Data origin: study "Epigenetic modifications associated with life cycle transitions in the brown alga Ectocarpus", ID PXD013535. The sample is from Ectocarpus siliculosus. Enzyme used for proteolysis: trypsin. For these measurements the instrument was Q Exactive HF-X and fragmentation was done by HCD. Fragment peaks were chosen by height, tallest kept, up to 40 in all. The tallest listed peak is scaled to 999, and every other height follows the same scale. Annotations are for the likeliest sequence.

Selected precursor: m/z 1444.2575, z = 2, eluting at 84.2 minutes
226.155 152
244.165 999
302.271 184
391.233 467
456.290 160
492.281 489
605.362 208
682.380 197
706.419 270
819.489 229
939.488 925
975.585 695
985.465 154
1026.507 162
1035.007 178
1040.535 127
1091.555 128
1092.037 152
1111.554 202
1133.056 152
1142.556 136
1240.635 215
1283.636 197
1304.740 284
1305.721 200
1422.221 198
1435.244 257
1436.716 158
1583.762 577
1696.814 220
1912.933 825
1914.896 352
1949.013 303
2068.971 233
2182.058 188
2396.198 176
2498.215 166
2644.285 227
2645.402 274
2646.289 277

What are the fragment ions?
y2-H2O = 226.155, y2 = 244.165, y3 = 391.233, b4 = 456.290, y4 = 492.281, y5 = 605.362, b6 = 682.380, y6 = 706.419, y7 = 819.489, b9 = 939.488, y9 = 975.585, b20++ = 985.465, b21-NH3++ = 1026.507, b21++ = 1035.007, b10 = 1040.535, b22++ = 1091.555, b11 = 1111.554, b23-H2O++ = 1133.056, b25-NH3++ = 1240.635, b13 = 1283.636, y12 = 1304.740, precursor-H2O++ = 1435.244, b16 = 1583.762, b19 = 1912.933, y19 = 1949.013, b22 = 2182.058, b24 = 2396.198

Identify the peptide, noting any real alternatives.
SVRLPEAADTATANADLTDGVLTITFPK (99%)

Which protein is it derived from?
Small heat shock protein heat shock protein 20 (HSP20, D7FUU6), residues 137 to 164.

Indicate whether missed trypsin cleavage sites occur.
The count is 1, after R3.